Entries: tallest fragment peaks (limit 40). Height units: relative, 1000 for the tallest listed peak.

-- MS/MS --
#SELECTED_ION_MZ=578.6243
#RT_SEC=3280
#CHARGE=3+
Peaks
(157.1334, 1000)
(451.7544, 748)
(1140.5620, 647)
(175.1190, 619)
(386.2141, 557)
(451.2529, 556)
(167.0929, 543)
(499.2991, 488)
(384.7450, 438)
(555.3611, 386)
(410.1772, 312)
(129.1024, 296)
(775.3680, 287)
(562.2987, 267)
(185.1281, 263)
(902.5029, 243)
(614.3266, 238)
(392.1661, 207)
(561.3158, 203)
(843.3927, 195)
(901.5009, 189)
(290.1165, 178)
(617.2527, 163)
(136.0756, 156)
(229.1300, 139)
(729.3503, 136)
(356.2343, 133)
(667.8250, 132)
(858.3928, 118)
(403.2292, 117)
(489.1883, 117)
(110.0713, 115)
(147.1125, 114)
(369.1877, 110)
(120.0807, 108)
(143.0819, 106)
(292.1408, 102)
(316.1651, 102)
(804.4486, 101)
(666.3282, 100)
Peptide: ALSQH[Carbamidomethyl]PTVNDDLPNR
Estimated probability: 0.90
Modifications: carbamidomethylation on H5; Chemical formula: C72H116N24O26; Monoisotopic mass: 1732.8493 Da; Precursor error: +1.0 ppm; Matched intensity: 49%; Cleavages seen: 9 of 14; Species: Mus musculus; Measured neutral mass: 1732.851 Da
Peak assignments:
| m/z | ion |
|---|---|
| 110.0713 | H immonium |
| 157.1334 | a2 |
| 175.1190 | y1 |
| 185.1281 | b2 |
| 292.1408 | internal H[Carbamidomethyl]P |
| 369.1877 | y3-NH3 |
| 386.2141 | y3 |
| 392.1661 | internal SQH[Carbamidomethyl]-H2O |
| 410.1772 | internal SQH[Carbamidomethyl] |
| 499.2991 | y4 |
| 614.3266 | y5 |
| 667.8250 | y11^2 |
| 729.3503 | y6 |
| 775.3680 | y13^2 |
| 843.3927 | y7 |
| 1140.5620 | y10 |

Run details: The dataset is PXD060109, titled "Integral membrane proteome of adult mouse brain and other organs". Species of origin: Mus musculus. Sample conditions: genotype: wild type; material: intestine; extract: integral membrane fraction (carbonate-extracted); time: adult. Cleaved with trypsin.